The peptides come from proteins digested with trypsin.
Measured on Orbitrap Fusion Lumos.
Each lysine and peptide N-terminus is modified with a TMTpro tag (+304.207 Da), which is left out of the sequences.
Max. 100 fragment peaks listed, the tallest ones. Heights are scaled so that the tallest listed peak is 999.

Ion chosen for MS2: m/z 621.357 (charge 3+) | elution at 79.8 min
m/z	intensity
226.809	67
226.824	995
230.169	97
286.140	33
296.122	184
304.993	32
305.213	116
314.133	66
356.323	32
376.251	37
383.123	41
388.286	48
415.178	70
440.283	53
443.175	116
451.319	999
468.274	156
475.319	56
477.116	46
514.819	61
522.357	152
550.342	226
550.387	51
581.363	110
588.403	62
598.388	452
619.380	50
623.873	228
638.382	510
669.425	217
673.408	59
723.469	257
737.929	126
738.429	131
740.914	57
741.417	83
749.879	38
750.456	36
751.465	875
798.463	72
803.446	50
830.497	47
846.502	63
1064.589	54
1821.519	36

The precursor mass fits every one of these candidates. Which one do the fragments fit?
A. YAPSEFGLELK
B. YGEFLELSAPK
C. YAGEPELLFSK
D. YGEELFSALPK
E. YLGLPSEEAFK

E - YLGLPSEEAFK. Matched b and y ions by option: 2 for A, 2 for B, 2 for C, 2 for D and 9 for E.

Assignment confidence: secure
Assignments:
| m/z | ion |
|---|---|
| 451.319 | y1 |
| 598.388 | y2 |
| 669.425 | y3 |
| 798.463 | y4 |
| 468.274 | b1 |
| 581.363 | b2 |
| 638.382 | b3 |
| 751.465 | b4 |
| 1064.589 | b7 |
| 830.497 | b5-H2O |
| 440.283 | a1 |
| 723.469 | a4 |
| 296.122 | internal PSE-H2O |
| 314.133 | internal PSE |
| 443.175 | internal PSEE |
| 305.213 | whole tag |